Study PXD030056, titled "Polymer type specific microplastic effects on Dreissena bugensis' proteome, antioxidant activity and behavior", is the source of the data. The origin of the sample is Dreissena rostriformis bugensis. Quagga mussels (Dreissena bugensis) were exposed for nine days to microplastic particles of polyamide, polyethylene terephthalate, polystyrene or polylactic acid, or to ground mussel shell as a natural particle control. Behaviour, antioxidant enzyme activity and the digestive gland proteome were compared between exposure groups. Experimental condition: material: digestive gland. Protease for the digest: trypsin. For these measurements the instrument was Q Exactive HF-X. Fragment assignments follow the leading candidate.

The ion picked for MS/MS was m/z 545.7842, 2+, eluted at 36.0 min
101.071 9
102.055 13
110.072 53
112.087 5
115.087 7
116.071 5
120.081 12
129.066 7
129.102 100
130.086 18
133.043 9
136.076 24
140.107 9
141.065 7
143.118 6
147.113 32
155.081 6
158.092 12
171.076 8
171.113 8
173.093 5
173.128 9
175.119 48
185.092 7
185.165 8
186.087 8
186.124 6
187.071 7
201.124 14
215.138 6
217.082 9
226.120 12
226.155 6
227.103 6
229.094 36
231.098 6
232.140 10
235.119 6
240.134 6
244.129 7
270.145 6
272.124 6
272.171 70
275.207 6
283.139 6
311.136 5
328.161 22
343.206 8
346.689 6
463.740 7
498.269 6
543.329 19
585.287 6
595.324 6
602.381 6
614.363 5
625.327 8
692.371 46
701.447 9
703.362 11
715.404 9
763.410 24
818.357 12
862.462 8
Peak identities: y1 +R (175.119) | y4 +PPE (498.269) | y5 +P (595.324) | y6 +P (692.371) | y6^2+ (346.689) | y7 +A (763.410) | b2 +NN (229.094) | b3 +V (328.161) | y1-NH3 (158.092) | b3-NH3 (311.136) | immonium E (102.055) | immonium R-NH3 (112.087)
Potential peptides:
- NNVAPPPPER: near certain
Modifications: none
Elemental formula: C47H75N15O15
Monoisotopic mass: 1089.5567 Da
Share of listed intensity explained: 26%
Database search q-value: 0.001
Protein match: Uncharacterized protein (DPMN_058839, A0A9D4HGL0)
Protein positions: 3-12
Residues whose order the peaks leave open: P7-E9